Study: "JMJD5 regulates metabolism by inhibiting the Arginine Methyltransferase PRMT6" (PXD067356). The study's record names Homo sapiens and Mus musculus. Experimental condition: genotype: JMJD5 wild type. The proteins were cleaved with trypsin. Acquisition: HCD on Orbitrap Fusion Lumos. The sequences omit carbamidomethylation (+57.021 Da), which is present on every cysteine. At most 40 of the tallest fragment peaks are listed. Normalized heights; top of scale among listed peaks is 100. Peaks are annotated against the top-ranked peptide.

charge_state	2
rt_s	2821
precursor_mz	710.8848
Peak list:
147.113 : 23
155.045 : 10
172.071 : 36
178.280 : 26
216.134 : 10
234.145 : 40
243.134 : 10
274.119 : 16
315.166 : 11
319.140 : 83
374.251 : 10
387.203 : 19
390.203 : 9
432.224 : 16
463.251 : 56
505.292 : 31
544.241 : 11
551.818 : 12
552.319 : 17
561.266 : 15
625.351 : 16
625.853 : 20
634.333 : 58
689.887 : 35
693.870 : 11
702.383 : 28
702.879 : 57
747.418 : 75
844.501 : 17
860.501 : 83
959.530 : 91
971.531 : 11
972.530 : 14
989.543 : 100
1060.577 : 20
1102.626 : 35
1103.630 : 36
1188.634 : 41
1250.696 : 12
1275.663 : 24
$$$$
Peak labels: y1 +K (147.113), y3 +RA (374.251), y4 +M (505.292), y5 +E (634.333), y6 +L (747.418), y7 +L (860.501), y8 +E (989.543), y9 +L (1102.626), y9++ (551.818), y10++ +F (625.351), b2 +GN (172.071), b3 +F (319.140), b4 +L (432.224), b5 +E (561.266), y8-H2O (971.531), b2-NH3 (155.045), b5-NH3 (544.241), internal-LE (243.134), internal-FLE (390.203), y10++ 13C (625.853), y9 13C (1103.630)
Leading candidate: GNFLELLEMRAK (very high)
Mods: none
Molecular formula: C63H105N17O18S
Theoretical neutral mass: 1419.7544 Da
Precursor error: +0.4 ppm
Matched intensity: 56%
Backbone bonds with an ion: 9 of 11
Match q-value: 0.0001
Protein: Zinc finger MYM-type protein 1 (ZMYM1, Q5SVZ6)
Residues: 584-595
Organism: Homo sapiens
Stretches of unproven order: G1-N2, R10-A11